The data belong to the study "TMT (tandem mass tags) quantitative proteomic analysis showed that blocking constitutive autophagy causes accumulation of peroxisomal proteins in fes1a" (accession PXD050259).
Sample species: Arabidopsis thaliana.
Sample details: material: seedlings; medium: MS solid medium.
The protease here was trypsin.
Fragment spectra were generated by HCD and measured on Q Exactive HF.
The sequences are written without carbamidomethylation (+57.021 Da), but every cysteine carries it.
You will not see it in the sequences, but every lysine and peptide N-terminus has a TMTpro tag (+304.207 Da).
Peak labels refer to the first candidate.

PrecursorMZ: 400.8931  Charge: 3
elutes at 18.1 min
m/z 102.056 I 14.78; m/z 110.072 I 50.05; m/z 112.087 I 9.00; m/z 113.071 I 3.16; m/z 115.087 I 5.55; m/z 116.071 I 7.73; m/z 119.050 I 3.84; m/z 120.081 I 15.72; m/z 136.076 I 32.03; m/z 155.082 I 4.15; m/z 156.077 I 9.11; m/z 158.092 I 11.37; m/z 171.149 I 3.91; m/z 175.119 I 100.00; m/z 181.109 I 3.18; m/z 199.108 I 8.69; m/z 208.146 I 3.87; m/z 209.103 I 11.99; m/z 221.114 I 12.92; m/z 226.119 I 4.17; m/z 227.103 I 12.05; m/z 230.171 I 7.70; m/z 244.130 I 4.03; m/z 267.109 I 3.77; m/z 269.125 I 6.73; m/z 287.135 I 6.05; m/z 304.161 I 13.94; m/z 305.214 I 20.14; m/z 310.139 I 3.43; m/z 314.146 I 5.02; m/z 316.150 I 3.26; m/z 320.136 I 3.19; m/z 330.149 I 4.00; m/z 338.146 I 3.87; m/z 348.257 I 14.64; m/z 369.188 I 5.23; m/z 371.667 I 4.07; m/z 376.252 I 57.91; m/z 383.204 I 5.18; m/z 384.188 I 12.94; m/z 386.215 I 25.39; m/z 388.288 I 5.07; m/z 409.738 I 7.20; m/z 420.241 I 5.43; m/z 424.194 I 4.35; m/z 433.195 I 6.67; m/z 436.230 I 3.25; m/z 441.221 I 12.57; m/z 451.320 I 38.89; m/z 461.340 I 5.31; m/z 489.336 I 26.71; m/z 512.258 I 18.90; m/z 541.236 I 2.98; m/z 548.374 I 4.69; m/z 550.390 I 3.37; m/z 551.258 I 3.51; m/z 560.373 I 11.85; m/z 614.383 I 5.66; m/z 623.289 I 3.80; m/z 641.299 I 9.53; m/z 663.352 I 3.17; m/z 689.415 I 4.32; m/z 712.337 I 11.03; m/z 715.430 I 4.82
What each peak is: y1 175.119, b1 376.252, imm(H) 110.072, b2 489.336, tag ion 305.214, y4 512.258, imm(E) 102.056, a1 348.257, y2 304.161, y3^2+ 221.114, y3 441.221, int(AH) 209.103, b3 560.373, y1-NH3 158.092, y6 712.337, y5 641.299, imm(R-NH3) 112.087, y2-NH3 287.135, a2 461.340, y3-NH3 424.194, b4 689.415, int(EAH) 338.146, y5-H2O 623.289, int(HE) 267.109, int(EAH-H2O) 320.136, int(AH-CO) 181.109
Best candidate: AIAEAHER
Confidence: 99%
Calculated mass: 1199.6583 Da | Bond coverage: 7 of 7 | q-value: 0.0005